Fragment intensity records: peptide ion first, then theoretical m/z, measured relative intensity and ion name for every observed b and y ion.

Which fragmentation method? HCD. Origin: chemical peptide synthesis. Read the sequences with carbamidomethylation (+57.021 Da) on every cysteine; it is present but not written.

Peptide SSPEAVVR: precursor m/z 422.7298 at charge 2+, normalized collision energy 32
175.071, 17 = b(2)
175.119, 17 = y(1)
274.187, 7 = y(2)
335.698, 97 = y(6)²⁺
373.256, 14 = y(3)
379.214, 1 = y(7)²⁺
444.293, 100 = y(4)
573.336, 99 = y(5)
670.388, 72 = y(6)

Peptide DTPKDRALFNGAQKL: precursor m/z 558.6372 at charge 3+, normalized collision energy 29
132.102, 69 = y(1)
217.082, 24 = b(2)
260.197, 30 = y(2)
357.182, 5 = b(6)²⁺
388.255, 3 = y(3)
392.701, 4 = b(7)²⁺
449.243, 10 = b(8)²⁺
481.277, 15 = y(9)²⁺
516.314, 10 = y(5)
522.777, 4 = b(9)²⁺
579.799, 4 = b(10)²⁺
608.309, 12 = b(11)²⁺
616.841, 11 = y(11)²⁺
630.357, 16 = y(6)
643.828, 11 = b(12)²⁺
680.888, 14 = y(12)²⁺
707.857, 21 = b(13)²⁺
729.415, 100 = y(13)²⁺
771.905, 8 = b(14)²⁺
777.425, 10 = y(7)
784.395, 6 = b(7)
1044.547, 3 = b(9)

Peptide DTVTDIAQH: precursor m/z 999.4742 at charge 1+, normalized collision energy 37
156.077, 100 = y(1)
217.082, 40 = b(2)
284.135, 4 = y(2)
316.150, 36 = b(3)
355.172, 18 = y(3)
417.198, 17 = b(4)
532.225, 18 = b(5)
583.283, 2 = y(5)
645.309, 4 = b(6)
684.331, 2 = y(6)
716.346, 2 = b(7)